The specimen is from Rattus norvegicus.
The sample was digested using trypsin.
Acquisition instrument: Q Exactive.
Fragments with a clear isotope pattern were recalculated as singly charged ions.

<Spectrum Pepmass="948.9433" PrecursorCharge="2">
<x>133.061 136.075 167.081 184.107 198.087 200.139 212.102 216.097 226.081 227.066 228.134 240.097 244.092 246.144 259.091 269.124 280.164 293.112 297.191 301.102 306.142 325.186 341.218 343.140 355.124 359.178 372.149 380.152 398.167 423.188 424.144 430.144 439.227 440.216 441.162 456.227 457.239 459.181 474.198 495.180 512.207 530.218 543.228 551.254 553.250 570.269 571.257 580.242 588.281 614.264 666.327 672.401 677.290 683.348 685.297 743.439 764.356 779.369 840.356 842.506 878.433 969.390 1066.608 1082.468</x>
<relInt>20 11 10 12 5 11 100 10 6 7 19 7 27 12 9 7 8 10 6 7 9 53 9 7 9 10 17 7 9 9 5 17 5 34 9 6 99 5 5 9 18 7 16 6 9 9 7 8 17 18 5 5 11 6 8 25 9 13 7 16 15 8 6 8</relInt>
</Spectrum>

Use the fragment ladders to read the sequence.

Charge 2+ and m/z 948.9433 put the neutral mass of the precursor at 1895.872 Da.

For the y series, read from the C-terminus and start from water plus a proton (19.018):
y1 133.061: +114.043 = N
y2 246.144: +113.083 = L/I
y4 457.239: +211.095 = a gap that may be N + P (this step gives no order)
y5 588.281: +131.042 = M
What remains between the final y ion and the whole peptide (MH+)? 1308.60 = a gap, not read here

From a start of one proton (1.007), the b ions read from the N-terminal end:
b2 244.092: +243.085 = a gap that may be D + Q, or E + N, or G + W (this step gives no order)
b3 372.149: +128.057 = Q
b4 459.181: +87.032 = S
b5 530.218: +71.037 = A
b6 677.290: +147.072 = F
b7 840.356: +163.066 = Y
b8 969.390: +129.034 = E
b9 1082.468: +113.078 = L/I

The complement of y 588.281 lies 227.14 from b 1082.468: a gap that may be A + R, or L/I + N, or Q + V (this step gives no order)

Putting the steps together: <gap 243.085>QSAFYEL<gap 227.14>M<gap 211.095>LN. This is not a full sequence. L stands for leucine or isoleucine, which have the same mass.

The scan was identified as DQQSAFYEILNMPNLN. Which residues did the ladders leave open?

243.085: DQ, 243.086 by calculation
227.14: LN, 227.127 by calculation
211.095: PN, 211.096 by calculation
Total: 1895.872 Da calculated, 1895.872 Da from the precursor.

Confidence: 99%
Annotated peaks:
ion	m/z
y1	133.06
imm(Y)	136.08
a2	216.10
b2-H2O	226.08
b2-NH3	227.07
y2-H2O	228.13
b2	244.09
y2	246.14
SAF internal	306.14
PNL internal	325.19
ILN internal	341.22
NMP internal	343.14
b3-NH3	355.12
b3	372.15
y4-H2O	439.23
y4-NH3	440.22
LNMP internal	456.23
y4	457.24
b4	459.18
b5-H2O	512.21
b5	530.22
y5-NH3	571.26
y5	588.28
b6	677.29
y6-NH3	685.30
b7	840.36
b8	969.39
b9	1082.47